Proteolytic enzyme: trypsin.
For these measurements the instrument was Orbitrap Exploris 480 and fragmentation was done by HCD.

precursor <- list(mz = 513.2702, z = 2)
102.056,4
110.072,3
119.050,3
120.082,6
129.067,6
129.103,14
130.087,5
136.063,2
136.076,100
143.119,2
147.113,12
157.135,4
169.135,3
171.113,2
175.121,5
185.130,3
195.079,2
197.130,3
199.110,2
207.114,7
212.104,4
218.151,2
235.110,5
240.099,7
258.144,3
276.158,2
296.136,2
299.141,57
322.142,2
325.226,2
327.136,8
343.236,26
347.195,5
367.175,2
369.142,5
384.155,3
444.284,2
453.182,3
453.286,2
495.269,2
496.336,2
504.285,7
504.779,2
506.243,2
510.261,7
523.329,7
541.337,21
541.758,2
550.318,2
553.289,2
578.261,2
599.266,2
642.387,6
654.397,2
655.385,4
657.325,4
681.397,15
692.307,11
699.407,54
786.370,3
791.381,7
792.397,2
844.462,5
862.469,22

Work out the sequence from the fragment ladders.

Precursor m/z = 513.2702, charge = 2+, neutral mass = 1024.526 Da.

y ions in order from the C-terminus, measured from water plus a proton (19.018):
y1 147.113: +128.095 = K
y3 343.236: +196.123 = a gap (could be P + V, in either order)
y4 444.284: +101.048 = T
y5 541.337: +97.053 = P
y6 642.387: +101.050 = T
y7 699.407: +57.020 = G
y8 862.469: +163.062 = Y
From the last y ion to the intact peptide (MH+): 163.06 = Y

From the N-terminus, the b series, with one proton (1.007) as its origin:
b2 327.136: +326.129 = possibly Y + Y
b3 384.155: +57.019 = G

Result: YYGTPT<gap 196.123>K, incomplete where a mass is shown.

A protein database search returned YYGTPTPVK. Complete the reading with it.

PV accounts for the 196.123 gap (calc. 196.121).
The whole peptide comes to 1024.523 Da, against 1024.526 measured.

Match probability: 99%
Fragment assignments: imm. Y (136.076), a2 (299.141), y7 (699.407), y3 (343.236), y8 (862.469), y5 (541.337), y7-H2O (681.397), y1-H2O (129.103), y1 (147.113), b2 (327.136), y5-H2O (523.329), y6 (642.387), y8-H2O (844.462), y1-NH3 (130.087), PV internal (197.130), b3 (384.155), PV-CO internal (169.135), YGT internal (322.142), y4 (444.284), TP-CO internal (171.113), TP internal (199.110), y3-H2O (325.226)